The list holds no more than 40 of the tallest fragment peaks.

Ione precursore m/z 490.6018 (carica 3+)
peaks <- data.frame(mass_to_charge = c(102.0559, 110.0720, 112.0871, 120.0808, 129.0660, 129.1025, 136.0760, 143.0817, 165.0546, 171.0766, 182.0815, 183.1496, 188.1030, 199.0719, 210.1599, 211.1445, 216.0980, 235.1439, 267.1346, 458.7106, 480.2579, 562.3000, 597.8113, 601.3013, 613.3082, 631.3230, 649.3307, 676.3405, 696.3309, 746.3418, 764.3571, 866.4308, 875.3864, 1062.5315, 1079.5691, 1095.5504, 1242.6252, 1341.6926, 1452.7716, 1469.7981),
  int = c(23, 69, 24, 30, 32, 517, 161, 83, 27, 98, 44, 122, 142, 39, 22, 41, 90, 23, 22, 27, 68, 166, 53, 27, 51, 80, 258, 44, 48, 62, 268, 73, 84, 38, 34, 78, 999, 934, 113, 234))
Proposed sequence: KVYGRGLSEGRTF - 99%
Explained intensity: 52%
Bond coverage: 7 of 12
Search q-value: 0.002
Species: Homo sapiens
Annotation: 102.0559: immonium E, 112.0871: immonium R-NH3, 120.0808: immonium F, 136.0760: immonium Y, 210.1599: b2-H2O, 211.1445: b2-NH3, 267.1346: y2, 480.2579: y4, 613.3082: y11-NH3²⁺, 696.3309: y6, 866.4308: y8, 1062.5315: y10-NH3, 1079.5691: y10, 1242.6252: y11, 1341.6926: y12, 1469.7981: prec

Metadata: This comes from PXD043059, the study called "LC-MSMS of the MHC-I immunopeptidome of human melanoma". The biological material was derived from Homo sapiens. Sample conditions: extract: MHC class I immunoprecipitated peptides. The spectra come from peptides that were not subjected to protease digestion. For these measurements the instrument was orbitrap.